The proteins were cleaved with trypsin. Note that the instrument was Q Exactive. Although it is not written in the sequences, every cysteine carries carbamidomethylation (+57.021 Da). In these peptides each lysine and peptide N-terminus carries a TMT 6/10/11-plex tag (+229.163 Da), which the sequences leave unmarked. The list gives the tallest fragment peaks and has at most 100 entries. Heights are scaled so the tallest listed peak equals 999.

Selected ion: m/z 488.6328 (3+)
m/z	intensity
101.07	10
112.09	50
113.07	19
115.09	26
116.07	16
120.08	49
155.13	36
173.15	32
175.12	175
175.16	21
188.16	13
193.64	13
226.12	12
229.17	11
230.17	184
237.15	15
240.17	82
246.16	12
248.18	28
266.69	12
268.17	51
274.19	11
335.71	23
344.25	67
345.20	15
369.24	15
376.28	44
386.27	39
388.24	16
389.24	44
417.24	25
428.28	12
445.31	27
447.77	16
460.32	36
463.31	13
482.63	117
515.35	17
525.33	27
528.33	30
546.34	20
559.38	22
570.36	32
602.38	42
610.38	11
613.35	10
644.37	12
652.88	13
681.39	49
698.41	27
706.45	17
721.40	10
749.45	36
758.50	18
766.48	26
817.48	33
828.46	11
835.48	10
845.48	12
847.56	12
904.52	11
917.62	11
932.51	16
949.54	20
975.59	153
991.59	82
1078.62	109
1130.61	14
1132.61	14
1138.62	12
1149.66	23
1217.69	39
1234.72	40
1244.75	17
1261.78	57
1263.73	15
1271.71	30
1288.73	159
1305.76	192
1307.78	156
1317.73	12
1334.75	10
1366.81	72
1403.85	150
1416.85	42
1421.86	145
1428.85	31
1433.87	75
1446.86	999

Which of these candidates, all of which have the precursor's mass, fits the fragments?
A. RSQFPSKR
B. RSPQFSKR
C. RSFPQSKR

(B)

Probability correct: 99%
Labelled peaks: {"imm. Q": 101.07, "imm. R-NH3": 112.09, "imm. F": 120.08, "y1": 175.12, "b1^2": 193.64, "tag ion": 230.17, "b2^2": 237.15, "y2^2": 266.69, "b1": 386.27, "a2": 445.31, "y5^2": 447.77, "prec-H2O^3": 482.63, "y2-NH3": 515.35, "b3": 570.36, "y3-NH3": 602.38, "b4-NH3": 681.39, "b4": 698.41, "y4-NH3": 749.45, "y4": 766.48, "a5": 817.48, "b5-NH3": 828.46, "b5": 845.48, "a6": 904.52, "b6": 932.51, "y6": 991.59, "y7": 1078.62}